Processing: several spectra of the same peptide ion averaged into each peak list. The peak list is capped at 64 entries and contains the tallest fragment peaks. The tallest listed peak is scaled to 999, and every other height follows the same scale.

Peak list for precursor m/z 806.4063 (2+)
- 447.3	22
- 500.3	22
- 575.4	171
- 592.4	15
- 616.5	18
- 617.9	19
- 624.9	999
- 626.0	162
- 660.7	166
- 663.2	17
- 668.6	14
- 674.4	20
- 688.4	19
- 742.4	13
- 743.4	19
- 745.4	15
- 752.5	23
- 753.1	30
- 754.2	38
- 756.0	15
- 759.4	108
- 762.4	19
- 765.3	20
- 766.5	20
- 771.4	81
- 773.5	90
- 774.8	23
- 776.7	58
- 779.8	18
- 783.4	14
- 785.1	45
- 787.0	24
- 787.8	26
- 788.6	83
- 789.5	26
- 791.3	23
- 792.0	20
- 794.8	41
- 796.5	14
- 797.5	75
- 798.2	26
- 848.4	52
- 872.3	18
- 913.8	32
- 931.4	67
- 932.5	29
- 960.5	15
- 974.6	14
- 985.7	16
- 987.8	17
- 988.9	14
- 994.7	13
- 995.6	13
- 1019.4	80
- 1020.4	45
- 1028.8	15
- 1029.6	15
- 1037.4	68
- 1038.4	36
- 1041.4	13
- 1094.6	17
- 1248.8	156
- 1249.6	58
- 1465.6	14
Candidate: EYAPGYENIPAFIK (99%)
Calculated mass: 1610.7981 Da
Backbone bonds with an ion: 4 of 13
Protein: Biotin--protein ligase (bpl1, O14353)
Residues: 443-456
Order not shown by the fragments: E1-Y2, P4-Y6, E7-I9, P10-K14
Ions assigned: 624.9: y(11)++ | 575.4: y(5) | 660.7: y(12)++ | 1248.8: y(11) | 1019.4: b(9)-H2O | 797.5: parent-H2O++ | 1037.4: b(9) | 931.4: y(8) | 1038.4: b(9) isotope | 932.5: y(8) isotope | 500.3: b(5)-H2O

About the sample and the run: Taxon: Schizosaccharomyces pombe. The experiment used CID for fragmentation. Fragment m/z values are accurate only to about 0.5.